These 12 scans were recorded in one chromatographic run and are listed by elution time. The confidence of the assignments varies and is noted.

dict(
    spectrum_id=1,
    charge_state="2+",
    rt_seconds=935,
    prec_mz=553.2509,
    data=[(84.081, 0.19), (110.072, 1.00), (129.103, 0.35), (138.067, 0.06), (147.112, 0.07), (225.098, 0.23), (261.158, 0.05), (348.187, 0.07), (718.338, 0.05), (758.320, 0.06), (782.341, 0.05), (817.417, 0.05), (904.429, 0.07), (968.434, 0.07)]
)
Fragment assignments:
84.081 imm K-NH3
110.072 imm H
129.103 y1-H2O+
147.112 y1+
225.098 b2+
261.158 y2+
348.187 y3+
718.338 y7-CH4SO+
758.320 b7+
782.341 y7+
968.434 y9+
Rank 1: HSVSEM(ox)ASNK (secure)
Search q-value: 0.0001; Protein match: 3',5'-cyclic-AMP phosphodiesterase 4D (Pde4d, Q01063)

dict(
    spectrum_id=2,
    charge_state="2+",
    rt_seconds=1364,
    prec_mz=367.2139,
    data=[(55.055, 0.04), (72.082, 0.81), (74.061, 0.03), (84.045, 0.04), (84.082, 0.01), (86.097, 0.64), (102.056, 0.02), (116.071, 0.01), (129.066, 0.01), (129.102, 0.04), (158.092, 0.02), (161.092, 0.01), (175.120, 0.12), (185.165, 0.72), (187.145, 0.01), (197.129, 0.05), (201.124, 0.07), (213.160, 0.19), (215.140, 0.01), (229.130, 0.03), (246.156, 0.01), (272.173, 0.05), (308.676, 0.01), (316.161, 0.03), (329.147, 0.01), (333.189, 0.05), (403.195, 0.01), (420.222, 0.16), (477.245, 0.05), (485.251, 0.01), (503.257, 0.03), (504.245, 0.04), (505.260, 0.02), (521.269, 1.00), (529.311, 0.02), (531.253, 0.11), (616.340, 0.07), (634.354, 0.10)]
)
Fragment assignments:
72.082 imm V
74.061 a1+
86.097 imm L/I
158.092 y1-NH3+
175.120 y1+
185.165 int(VL-CO)
201.124 b2+
213.160 int(VL)
229.130 y2-NH3+
246.156 y2+
316.161 y3-NH3+
333.189 y3+
403.195 y4-NH3+
420.222 y4+
Rank 1: TVLSSAR (probable)
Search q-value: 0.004; Protein match: Ral GTPase-activating protein subunit alpha-1 (Ralgapa1, Q6GYP7)

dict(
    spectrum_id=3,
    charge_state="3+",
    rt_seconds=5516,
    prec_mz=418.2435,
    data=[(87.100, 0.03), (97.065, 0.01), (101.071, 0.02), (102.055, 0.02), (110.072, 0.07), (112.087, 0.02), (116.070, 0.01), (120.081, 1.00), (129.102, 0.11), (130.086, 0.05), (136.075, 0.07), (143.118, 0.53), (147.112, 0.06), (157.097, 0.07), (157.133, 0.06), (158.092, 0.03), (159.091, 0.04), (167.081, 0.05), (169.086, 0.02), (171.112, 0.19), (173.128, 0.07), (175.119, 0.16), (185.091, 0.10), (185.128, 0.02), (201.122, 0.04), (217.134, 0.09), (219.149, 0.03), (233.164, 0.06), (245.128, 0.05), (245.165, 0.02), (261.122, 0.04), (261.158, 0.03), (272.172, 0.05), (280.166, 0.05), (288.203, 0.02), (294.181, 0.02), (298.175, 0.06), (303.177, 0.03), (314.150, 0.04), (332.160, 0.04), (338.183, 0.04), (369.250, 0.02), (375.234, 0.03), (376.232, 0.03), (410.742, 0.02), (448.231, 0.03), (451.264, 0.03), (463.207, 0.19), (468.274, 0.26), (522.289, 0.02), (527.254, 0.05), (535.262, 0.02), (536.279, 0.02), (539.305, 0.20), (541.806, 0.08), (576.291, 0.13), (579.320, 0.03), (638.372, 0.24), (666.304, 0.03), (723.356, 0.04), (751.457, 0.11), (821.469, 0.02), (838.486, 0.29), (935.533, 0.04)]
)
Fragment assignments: no ion series assigned
Rank 1: no peptide assigned

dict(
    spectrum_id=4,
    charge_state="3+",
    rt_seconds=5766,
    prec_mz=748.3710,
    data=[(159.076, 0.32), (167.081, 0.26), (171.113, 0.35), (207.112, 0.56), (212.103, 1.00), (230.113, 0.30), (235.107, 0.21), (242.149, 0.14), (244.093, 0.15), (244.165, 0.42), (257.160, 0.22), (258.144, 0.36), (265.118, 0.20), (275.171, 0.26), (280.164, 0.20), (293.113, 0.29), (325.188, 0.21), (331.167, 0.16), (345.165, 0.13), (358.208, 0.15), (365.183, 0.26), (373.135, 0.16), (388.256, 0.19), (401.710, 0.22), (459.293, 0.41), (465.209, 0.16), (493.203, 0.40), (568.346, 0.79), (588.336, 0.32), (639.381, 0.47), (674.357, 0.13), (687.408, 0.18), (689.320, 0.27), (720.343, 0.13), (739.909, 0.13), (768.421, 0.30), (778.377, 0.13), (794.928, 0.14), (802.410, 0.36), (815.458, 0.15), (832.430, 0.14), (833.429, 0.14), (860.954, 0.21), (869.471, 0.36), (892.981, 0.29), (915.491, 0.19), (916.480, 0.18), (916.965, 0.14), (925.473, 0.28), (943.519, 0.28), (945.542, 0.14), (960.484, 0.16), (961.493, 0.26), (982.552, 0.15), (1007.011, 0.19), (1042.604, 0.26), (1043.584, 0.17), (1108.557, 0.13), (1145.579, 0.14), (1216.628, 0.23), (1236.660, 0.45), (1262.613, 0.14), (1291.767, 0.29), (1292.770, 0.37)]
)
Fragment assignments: no ion series assigned
Rank 1: unknown

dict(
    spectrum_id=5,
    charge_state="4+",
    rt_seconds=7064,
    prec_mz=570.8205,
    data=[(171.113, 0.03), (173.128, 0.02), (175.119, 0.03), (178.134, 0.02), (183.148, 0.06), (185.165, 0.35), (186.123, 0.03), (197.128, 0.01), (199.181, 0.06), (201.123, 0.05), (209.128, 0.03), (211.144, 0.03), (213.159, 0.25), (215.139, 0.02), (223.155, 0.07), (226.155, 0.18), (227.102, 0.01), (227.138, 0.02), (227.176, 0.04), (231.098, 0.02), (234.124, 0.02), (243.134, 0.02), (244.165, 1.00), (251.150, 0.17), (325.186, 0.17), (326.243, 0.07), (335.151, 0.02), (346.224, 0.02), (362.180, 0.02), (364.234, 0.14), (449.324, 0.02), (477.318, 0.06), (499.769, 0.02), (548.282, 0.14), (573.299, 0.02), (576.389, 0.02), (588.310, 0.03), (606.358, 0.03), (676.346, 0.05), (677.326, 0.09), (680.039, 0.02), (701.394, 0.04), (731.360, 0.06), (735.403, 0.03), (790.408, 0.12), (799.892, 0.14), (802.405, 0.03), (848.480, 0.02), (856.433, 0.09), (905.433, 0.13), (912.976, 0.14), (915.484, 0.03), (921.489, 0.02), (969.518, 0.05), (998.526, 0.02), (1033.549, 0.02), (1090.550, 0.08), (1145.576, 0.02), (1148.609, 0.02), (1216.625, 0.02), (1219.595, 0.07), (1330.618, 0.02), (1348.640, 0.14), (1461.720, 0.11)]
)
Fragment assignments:
185.165 a2+
186.123 int(GK)
199.181 int(LL-CO)
213.159 b2+
215.139 int(LE-CO)
223.155 int(LH-CO)
226.155 y2-H2O+
227.138 y2-NH3+
227.176 int(LL)
243.134 int(LE)
244.165 y2+
251.150 int(LH)
326.243 b3+
364.234 int(LLH)
477.318 int(LLLH)
548.282 int(YRLD)
576.389 b5+
912.976 y15-NH3++
921.489 y15++
969.518 y16-NH3++
1033.549 y8+
1148.609 y9+
Rank 1: VLLLHLEEGKDLEYRLDPK (probable)
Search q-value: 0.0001; Protein match: Unconventional myosin-Va (Myo5a, Q99104)

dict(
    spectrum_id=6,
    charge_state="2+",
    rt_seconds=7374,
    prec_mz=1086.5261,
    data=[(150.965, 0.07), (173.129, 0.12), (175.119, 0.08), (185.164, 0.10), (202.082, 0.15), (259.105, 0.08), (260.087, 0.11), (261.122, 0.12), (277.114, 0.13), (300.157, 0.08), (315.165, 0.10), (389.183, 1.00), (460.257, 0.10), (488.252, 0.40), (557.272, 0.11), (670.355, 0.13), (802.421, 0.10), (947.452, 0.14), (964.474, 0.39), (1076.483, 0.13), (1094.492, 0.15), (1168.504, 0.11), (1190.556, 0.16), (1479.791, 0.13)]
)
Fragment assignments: no ion series assigned
Rank 1: unidentified

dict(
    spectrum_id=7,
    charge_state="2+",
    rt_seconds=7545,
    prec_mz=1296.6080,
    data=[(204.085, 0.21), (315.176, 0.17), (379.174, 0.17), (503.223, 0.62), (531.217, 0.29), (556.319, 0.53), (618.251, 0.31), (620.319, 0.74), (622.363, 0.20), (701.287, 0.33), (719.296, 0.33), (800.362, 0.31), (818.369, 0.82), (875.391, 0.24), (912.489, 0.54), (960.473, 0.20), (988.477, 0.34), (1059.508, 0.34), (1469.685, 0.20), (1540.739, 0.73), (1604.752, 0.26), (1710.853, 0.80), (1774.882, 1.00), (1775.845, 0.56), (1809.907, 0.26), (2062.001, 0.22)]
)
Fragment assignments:
315.176 y3-CH4SO+
379.174 y3+
503.223 a4+
531.217 b4+
556.319 y5-CH4SO+
618.251 b5+
620.319 y5+
701.287 b6-H2O+
719.296 b6+
800.362 b7-H2O+
818.369 b7+
875.391 b8+
912.489 y8-CH4SO+
960.473 a9+
988.477 b9+
1059.508 b10+
1604.752 y13+
1710.853 y15-CH4SO+
2062.001 y18+
Rank 1: YTEHSTVGLAQQWDQLDQLGM(ox)R (probable)
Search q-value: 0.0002; Protein match: Spectrin alpha chain, non-erythrocytic 1 (Sptan1, P16546)

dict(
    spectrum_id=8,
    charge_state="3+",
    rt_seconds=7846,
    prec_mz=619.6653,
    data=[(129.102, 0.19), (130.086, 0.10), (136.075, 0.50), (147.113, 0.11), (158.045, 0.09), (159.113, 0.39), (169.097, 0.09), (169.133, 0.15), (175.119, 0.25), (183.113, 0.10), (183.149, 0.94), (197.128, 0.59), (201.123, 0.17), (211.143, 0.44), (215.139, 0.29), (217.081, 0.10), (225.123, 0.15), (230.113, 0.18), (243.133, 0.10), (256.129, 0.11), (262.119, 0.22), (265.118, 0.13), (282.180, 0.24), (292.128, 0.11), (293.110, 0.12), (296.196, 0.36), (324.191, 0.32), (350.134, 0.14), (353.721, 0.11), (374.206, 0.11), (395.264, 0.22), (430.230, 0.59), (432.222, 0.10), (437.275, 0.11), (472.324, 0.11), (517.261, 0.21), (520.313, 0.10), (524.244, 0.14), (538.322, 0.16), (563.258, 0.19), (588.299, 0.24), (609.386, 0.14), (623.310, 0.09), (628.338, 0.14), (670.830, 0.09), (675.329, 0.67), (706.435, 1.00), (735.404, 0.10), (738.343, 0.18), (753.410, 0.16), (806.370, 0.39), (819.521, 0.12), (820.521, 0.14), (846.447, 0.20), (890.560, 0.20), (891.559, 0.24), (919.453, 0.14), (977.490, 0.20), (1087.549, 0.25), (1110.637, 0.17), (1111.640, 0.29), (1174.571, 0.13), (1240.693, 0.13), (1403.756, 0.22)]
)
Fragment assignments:
129.102 y1-H2O+
130.086 y1-NH3+
147.113 y1+
225.123 b2-NH3+
256.129 int(SPA)
282.180 int(PAL)
324.191 b3-NH3+
430.230 y4+
437.275 b4-NH3+
517.261 y5+
538.322 b5-NH3+
588.299 y6+
675.329 y7+
753.410 b7-NH3+
806.370 y8+
919.453 y9+
1087.549 y11+
1174.571 y12+
Rank 1: QIVLTQSPALMSASPGEK (probable)

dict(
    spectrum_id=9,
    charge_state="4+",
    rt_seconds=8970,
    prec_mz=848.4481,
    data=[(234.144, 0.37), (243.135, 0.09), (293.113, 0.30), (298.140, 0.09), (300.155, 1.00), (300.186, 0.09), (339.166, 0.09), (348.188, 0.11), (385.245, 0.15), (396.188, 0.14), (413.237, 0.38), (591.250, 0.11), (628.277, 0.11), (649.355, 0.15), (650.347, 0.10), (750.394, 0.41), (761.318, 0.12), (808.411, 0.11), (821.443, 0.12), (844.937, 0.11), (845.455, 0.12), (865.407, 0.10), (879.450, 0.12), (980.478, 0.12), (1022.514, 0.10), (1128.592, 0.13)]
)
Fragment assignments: no ion series assigned
Rank 1: none found

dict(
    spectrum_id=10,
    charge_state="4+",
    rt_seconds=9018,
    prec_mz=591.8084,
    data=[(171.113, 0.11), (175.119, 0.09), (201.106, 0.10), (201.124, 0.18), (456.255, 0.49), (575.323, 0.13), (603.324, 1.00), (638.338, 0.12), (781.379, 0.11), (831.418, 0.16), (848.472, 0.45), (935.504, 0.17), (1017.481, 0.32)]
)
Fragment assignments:
171.113 int(GI)
175.119 y1+
201.124 int(LS)
456.255 b4+
603.324 b5+
638.338 y5+
831.418 b7+
848.472 y7+
935.504 y8+
1017.481 b9+
Rank 1: RGIEFPMADLDALSPIHTPQR (probable)
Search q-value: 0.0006; Protein match: TOM1-like protein 2 (Tom1l2, Q5SRX1)

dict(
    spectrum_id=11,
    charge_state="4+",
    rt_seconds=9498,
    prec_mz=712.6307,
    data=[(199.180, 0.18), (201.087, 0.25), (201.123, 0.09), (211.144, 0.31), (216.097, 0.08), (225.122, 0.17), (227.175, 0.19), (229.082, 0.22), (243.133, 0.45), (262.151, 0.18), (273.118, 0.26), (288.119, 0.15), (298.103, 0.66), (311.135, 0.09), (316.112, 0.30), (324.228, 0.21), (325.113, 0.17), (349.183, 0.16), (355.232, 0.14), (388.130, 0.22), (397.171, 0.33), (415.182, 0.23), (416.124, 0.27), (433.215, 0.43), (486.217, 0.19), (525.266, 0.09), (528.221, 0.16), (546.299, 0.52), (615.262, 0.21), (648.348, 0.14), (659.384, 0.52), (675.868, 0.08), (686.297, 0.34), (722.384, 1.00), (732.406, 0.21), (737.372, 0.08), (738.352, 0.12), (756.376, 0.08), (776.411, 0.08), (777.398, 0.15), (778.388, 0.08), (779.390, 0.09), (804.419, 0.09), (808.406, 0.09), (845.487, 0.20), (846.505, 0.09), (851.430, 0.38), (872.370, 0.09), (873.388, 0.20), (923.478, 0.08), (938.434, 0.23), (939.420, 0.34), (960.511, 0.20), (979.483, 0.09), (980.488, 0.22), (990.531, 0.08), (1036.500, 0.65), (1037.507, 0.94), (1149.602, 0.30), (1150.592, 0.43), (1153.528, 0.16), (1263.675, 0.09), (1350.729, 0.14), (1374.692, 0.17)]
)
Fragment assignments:
216.097 b2+
262.151 y2+
273.118 b3+
324.228 int(LPL)
355.232 int(LIQ)
416.124 b4-NH3+
433.215 y4+
528.221 b5-H2O+
546.299 y5+
659.384 y6+
738.352 b7-H2O+
756.376 b7+
804.419 y15-NH3++
845.487 y8+
960.511 y9+
1374.692 y13+
Rank 1: QSGC(cam)LPLLIQLLHGNDKDSVLLGNSR (probable)
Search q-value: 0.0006; Protein match: Adenomatous polyposis coli protein (Apc, Q61315)

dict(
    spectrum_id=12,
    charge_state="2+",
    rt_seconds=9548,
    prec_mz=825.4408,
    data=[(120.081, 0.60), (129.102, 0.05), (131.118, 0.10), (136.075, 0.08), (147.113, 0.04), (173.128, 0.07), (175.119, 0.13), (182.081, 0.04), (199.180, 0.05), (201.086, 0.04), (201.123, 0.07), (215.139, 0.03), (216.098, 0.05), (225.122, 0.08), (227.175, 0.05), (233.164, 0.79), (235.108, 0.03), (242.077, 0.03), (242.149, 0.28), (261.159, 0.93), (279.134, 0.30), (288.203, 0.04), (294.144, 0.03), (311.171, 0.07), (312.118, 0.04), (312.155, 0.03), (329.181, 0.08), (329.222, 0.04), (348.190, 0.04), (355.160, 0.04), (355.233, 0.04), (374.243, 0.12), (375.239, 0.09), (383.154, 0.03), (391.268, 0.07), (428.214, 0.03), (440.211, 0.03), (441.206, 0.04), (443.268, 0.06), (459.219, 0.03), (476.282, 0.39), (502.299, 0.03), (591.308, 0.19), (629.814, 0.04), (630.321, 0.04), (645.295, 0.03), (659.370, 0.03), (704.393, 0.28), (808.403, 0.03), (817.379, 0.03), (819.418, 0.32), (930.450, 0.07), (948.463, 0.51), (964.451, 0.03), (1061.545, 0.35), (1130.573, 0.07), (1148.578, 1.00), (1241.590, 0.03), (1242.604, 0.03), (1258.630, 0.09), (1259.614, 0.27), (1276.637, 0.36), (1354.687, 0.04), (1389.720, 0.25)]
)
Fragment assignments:
120.081 imm F
173.128 int(SL-CO)
175.119 y1+
199.180 int(LL-CO)
201.123 int(SL)
216.098 int(QS)
227.175 int(LL)
233.164 a2+
242.149 int(LQ)
261.159 b2+
288.203 y2+
311.171 int(LQS-H2O)
329.181 int(LQS)
355.233 int(LLQ)
374.243 b3+
375.239 y3+
476.282 y4+
502.299 b4+
591.308 y5+
629.814 y11-H2O++
630.321 y11-H2O++ iso1
704.393 y6+
819.418 y7+
930.450 y8-H2O+
948.463 y8+
1061.545 y9+
1130.573 y10-H2O+
1148.578 y10+
1258.630 b11-NH3+
1259.614 y11-NH3+
1276.637 y11+
1389.720 y12+
Rank 1: FLLQSLEDLDTSLR (secure)
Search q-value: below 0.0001; Protein match: Cryptochrome-2 (Cry2, Q9R194)

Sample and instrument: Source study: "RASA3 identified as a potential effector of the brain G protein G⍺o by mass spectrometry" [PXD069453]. The sample comes from Mus musculus. Experimental condition: material: whole brain lysate immunoprecipitate; treatment: control IgG IP; extract: gel plug in-gel tryptic digest. Enzyme used for proteolysis: trypsin. The data come from Q Exactive Plus.